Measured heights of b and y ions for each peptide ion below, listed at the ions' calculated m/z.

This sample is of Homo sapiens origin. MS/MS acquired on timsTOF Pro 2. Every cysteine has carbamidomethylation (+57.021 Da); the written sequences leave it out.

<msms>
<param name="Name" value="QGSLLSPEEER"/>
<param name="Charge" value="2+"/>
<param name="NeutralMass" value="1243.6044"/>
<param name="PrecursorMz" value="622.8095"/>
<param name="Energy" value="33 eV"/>
<moz>273.119 386.203 433.204 499.287 562.247 659.299 683.372 746.332 859.416 972.500 1059.532 1116.553</moz>
<relInt>19.8 11.2 26.7 9.5 20.7 65.5 19.0 100.0 43.1 9.5 29.3 35.4</relInt>
<annotation>"b3" "b4" "y3" "b5" "y4" "y5" "b7" "y6" "y7" "y8" "y9" "y10"</annotation>
</msms>

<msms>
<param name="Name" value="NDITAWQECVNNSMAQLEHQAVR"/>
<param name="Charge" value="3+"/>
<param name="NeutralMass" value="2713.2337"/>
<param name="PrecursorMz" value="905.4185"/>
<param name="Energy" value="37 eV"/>
<moz>230.077 343.161 426.738 444.209 515.246 526.286 610.342 635.322 692.344 701.325 739.385 749.365 829.384 852.469 943.436 1007.465 1100.505 1136.023 1186.547</moz>
<relInt>33.0 41.7 30.8 68.1 23.1 13.2 33.0 73.6 61.5 28.6 61.5 67.0 29.7 23.1 27.5 48.3 100.0 27.5 73.6</relInt>
<annotation>"b2" "b3" "y7^2" "b4" "b5" "y9^2" "y5" "y11^2" "y12^2" "b6" "y6" "y13^2" "b7" "y7" "y16^2" "y17^2" "y18^2" "y19^2" "y20^2"</annotation>
</msms>

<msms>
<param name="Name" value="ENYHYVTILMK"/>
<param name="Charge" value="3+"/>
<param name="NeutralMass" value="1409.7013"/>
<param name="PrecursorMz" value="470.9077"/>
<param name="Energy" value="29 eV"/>
<moz>278.153 391.237 407.156 502.784 504.321 544.215 584.315 605.369 704.438 707.278 806.347 867.501 1004.560 1020.479</moz>
<relInt>100.0 81.1 31.1 90.5 95.9 31.1 54.1 72.9 32.4 13.5 44.6 28.4 33.8 14.9</relInt>
<annotation>"y2" "y3" "b3" "y8^2" "y4" "b4" "y9^2" "y5" "y6" "b5" "b6" "y7" "y8" "b8"</annotation>
</msms>

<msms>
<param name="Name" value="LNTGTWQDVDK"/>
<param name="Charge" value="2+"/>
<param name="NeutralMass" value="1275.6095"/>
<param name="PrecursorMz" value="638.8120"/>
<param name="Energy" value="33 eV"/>
<moz>228.134 262.140 329.182 361.208 386.203 476.235 487.251 604.294 673.330 790.373 801.389 891.421 948.442 1015.484 1049.490 1163.533</moz>
<relInt>35.4 100.0 36.9 27.7 7.1 31.9 22.7 64.6 7.1 46.8 36.9 57.5 28.4 8.5 46.8 9.2</relInt>
<annotation>"b2" "y2" "b3" "y3" "b4" "y4" "b5" "y5" "b6" "y6" "b7" "y7" "y8" "b9" "y9" "y10"</annotation>
</msms>

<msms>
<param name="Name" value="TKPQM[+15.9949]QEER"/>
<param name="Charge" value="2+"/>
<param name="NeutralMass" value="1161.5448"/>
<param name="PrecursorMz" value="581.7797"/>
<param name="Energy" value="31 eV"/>
<moz>230.150 304.162 433.204 708.298 836.357 859.398 933.409</moz>
<relInt>34.2 63.1 36.8 59.2 34.2 61.9 100.0</relInt>
<annotation>"b2" "y2" "y3" "y5" "y6" "b7" "y7"</annotation>
</msms>

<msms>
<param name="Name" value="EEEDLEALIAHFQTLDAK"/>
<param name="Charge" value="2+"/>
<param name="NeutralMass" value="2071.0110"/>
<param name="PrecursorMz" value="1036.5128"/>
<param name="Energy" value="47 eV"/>
<moz>503.162 547.309 616.246 745.289 1030.532 1143.616</moz>
<relInt>39.3 42.8 19.6 100.0 76.8 60.7</relInt>
<annotation>"b4" "y5" "b5" "b6" "y9" "y10"</annotation>
</msms>

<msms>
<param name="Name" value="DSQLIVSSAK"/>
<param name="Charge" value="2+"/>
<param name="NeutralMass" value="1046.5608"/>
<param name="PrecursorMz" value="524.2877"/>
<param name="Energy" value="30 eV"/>
<moz>203.066 218.150 305.182 331.125 392.214 444.209 491.282 557.293 604.366 656.361 717.451 743.393 845.509</moz>
<relInt>17.4 39.9 21.9 63.5 100.0 15.7 93.8 13.5 72.5 23.0 28.7 25.9 27.5</relInt>
<annotation>"b2" "y2" "y3" "b3" "y4" "b4" "y5" "b5" "y6" "b6" "y7" "b7" "y8"</annotation>
</msms>

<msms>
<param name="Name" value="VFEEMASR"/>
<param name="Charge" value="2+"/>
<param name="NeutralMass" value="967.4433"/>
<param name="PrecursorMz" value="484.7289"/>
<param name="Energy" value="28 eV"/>
<moz>333.188 464.229 593.271 722.314 869.382</moz>
<relInt>100.0 80.3 42.3 19.7 50.7</relInt>
<annotation>"y3" "y4" "y5" "y6" "y7"</annotation>
</msms>

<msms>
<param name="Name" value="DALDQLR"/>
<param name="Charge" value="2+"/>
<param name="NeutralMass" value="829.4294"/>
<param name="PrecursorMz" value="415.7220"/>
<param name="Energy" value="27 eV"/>
<moz>288.203 300.155 415.182 416.262 531.289 543.241 644.373 715.410</moz>
<relInt>17.2 6.4 6.9 43.5 100.0 13.0 74.8 6.6</relInt>
<annotation>"y2" "b3" "b4" "y3" "y4" "b5" "y5" "y6"</annotation>
</msms>

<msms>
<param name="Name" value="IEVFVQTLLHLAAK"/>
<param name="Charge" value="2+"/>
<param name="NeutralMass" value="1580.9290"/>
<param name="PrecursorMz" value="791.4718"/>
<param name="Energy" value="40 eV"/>
<moz>218.150 243.134 289.187 342.202 402.271 489.271 539.330 588.339 652.414 765.498 866.546 994.604 1093.673</moz>
<relInt>10.0 100.0 30.8 24.2 52.5 70.8 25.8 17.5 22.5 25.8 24.2 40.0 34.2</relInt>
<annotation>"y2" "b2" "y3" "b3" "y4" "b4" "y5" "b5" "y6" "y7" "y8" "y9" "y10"</annotation>
</msms>